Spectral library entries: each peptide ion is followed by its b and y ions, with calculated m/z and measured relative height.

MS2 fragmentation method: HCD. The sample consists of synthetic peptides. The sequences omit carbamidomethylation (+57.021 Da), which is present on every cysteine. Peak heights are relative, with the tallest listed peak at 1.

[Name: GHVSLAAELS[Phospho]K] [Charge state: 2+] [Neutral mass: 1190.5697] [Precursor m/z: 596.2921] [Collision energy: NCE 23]
#Ion m/z	Abundance	ion
147.113	0.120	y1
195.088	1.000	b2
294.156	0.940	b3
314.111	0.070	y2
381.188	0.150	b4
427.195	0.050	y3
494.272	0.180	b5
565.309	0.190	b6
627.275	0.170	y5
636.346	0.100	b7
698.312	0.310	y6
765.389	0.150	b8
811.396	0.080	y7
878.473	0.070	b9
898.428	0.800	y8
997.497	0.650	y9

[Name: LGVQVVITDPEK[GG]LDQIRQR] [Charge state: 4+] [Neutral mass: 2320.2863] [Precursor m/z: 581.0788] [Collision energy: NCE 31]
#Ion m/z	Abundance	ion
171.113	0.060	b2
175.119	0.020	y1
270.181	0.050	b3
350.714	0.050	y5²⁺
398.240	0.080	b4
408.228	0.010	y6²⁺
464.770	0.050	y7²⁺
466.260	0.730	y10³⁺
497.308	0.140	b5
504.602	0.040	y11³⁺
538.285	0.030	y12³⁺
575.980	0.060	y13³⁺
585.839	0.100	y8²⁺
596.377	0.130	b6
609.002	0.020	y14³⁺
642.025	0.020	y15³⁺
650.360	0.070	y9²⁺
698.886	1.000	y10²⁺
709.461	0.030	b7
756.400	0.210	y11²⁺
806.924	0.550	y12²⁺
863.466	0.340	y13²⁺
913.000	0.240	y14²⁺
925.535	0.010	b9
962.534	0.100	y15²⁺

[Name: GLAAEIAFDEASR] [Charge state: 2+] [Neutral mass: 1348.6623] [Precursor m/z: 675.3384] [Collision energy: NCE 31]
#Ion m/z	Abundance	ion
171.113	0.280	b2
175.119	0.120	y1
242.150	0.470	b3
262.151	0.040	y2
313.187	0.180	b4
333.188	0.070	y3
442.230	0.240	b5
454.727	0.020	y8²⁺
462.231	0.160	y4
555.314	0.080	b6
577.258	0.220	y5
626.351	0.040	b7
724.326	0.580	y6
795.363	1.000	y7
908.447	0.670	y8
1037.490	0.450	y9
1108.527	0.250	y10
1179.564	0.140	y11

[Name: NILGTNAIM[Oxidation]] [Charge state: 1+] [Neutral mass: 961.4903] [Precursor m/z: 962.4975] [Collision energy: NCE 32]
#Ion m/z	Abundance	ion
166.053	0.720	y1
228.134	1.000	b2
279.137	0.890	y2
341.218	0.580	b3
350.174	0.310	y3
464.217	0.300	y4
684.367	0.990	b7
797.452	0.250	b8

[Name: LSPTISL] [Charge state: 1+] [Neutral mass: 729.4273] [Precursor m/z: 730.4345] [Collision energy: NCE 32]
#Ion m/z	Abundance	ion
201.123	0.220	b2
219.134	0.160	y2
332.218	0.140	y3
399.224	0.520	b4
433.266	0.040	y4
512.308	0.220	b5
530.318	1.000	y5
599.340	0.080	b6
617.350	0.070	y6

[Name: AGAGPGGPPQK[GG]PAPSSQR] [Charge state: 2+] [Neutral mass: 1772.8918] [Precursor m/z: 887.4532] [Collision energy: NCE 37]
#Ion m/z	Abundance	ion
175.119	0.050	y1
257.124	0.040	b4
574.294	0.240	y5
645.331	0.070	y6
653.847	0.380	y11²⁺
742.384	1.000	y7
759.395	0.090	y14²⁺
787.905	0.040	y15²⁺
984.522	0.150	y8
1032.522	0.050	b11
1112.581	0.090	y9
1209.633	0.350	y10
1306.686	0.290	y11
1363.708	0.090	y12
1420.729	0.070	y13
1517.782	0.040	y14

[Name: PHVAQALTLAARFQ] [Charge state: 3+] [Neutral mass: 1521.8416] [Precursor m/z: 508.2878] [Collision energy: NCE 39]
#Ion m/z	Abundance	ion
147.076	0.180	y1
235.119	0.620	b2
267.145	0.110	b5²⁺
294.145	0.160	y2
302.664	0.040	b6²⁺
334.187	0.170	b3
405.224	0.170	b4
409.730	0.030	b8²⁺
450.246	0.070	y3
521.283	0.440	y4
533.283	0.220	b5
592.320	1.000	y5
604.320	0.520	b6
705.404	0.420	y6
717.404	0.090	b7
806.452	0.410	y7
818.452	0.050	b8
919.536	0.030	y8